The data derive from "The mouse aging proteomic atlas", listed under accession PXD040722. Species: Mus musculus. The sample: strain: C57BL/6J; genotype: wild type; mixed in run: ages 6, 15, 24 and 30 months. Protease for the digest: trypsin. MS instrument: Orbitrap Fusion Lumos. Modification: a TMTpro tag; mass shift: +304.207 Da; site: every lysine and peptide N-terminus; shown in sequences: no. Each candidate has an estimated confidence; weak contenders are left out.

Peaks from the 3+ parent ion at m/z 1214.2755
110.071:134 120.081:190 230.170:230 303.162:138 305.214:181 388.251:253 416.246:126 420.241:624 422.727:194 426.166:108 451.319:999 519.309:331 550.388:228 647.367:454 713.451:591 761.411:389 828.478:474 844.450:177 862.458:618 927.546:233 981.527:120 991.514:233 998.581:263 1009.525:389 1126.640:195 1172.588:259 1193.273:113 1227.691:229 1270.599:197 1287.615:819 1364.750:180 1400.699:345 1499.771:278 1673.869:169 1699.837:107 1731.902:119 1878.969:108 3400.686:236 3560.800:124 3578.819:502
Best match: DVQNTFYDIVAEFGPM(+15.99)EHTQAVDYVK (firm, 99%)
Modified residues: oxidation on M16 | Elemental formula: C152[13C]14H248N34[15N]4O51S | Theoretical neutral mass: 3639.8052 Da | Precursor mass error: -0.2 ppm | Bond coverage: 20 of 25 | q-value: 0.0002 | Protein: NADPH--cytochrome P450 reductase (Por, P37040) | Protein positions: 639-664 | Species: Mus musculus | Residues the ladder does not order: A11-E12, F13-E17
Fragment matches: 110.071 (imm(H)); 120.081 (imm(F)); 305.214 (tag ion); 420.241 (b1); 426.166 (int FYD); 451.319 (y1); 519.309 (b2); 550.388 (y2); 647.367 (b3); 713.451 (y3); 761.411 (b4); 828.478 (y4); 844.450 (b5-H2O); 862.458 (b5); 927.546 (y5); 981.527 (a6); 991.514 (b6-H2O); 998.581 (y6); 1009.525 (b6); 1126.640 (y7); 1172.588 (b7); 1227.691 (y8); 1270.599 (b8-NH3); 1287.615 (b8); 1364.750 (y9); 1400.699 (b9); 1499.771 (b10); 1673.869 (y12-CH4SO); 1699.837 (b12)